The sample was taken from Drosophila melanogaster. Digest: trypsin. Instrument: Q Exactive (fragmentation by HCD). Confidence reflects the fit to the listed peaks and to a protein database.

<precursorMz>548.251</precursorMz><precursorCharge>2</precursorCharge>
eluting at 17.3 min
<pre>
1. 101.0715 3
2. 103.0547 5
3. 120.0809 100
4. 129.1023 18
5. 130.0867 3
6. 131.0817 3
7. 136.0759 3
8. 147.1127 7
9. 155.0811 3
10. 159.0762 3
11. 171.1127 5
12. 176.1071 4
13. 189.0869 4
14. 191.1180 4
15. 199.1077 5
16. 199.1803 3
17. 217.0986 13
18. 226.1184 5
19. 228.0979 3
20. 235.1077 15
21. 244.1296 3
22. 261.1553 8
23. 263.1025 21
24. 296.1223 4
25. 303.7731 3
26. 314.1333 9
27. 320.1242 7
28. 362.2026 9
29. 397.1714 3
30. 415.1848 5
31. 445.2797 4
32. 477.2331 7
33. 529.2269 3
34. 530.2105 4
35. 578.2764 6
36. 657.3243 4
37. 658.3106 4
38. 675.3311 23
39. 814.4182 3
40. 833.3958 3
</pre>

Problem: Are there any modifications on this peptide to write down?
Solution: Modifications to report: none.

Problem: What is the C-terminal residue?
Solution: K = lysine.

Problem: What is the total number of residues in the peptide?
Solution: Residue count: 10.

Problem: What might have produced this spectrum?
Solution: FDGTPTDTNK
Reliability: 0.99
Other candidates: -

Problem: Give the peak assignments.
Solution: 147.1127 = y1, 261.1553 = y2, 362.2026 = y3, 477.2331 = y4, 578.2764 = y5, 675.3311 = y6, 833.3958 = y8, 263.1025 = b2, 320.1242 = b3, 129.1023 = y1-H2O, 130.0867 = y1-NH3, 244.1296 = y2-NH3, 657.3243 = y6-H2O, 658.3106 = y6-NH3, 235.1077 = a2, 131.0817 = int(GT-CO), 159.0762 = int(GT), 171.1127 = int(TP-CO), 199.1077 = int(TP), 296.1223 = int(PTD-H2O), 314.1333 = int(PTD), 415.1848 = int(TPTD), 529.2269 = int(PTDTN), 120.0809 = immonium F

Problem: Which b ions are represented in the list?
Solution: b2 and b3.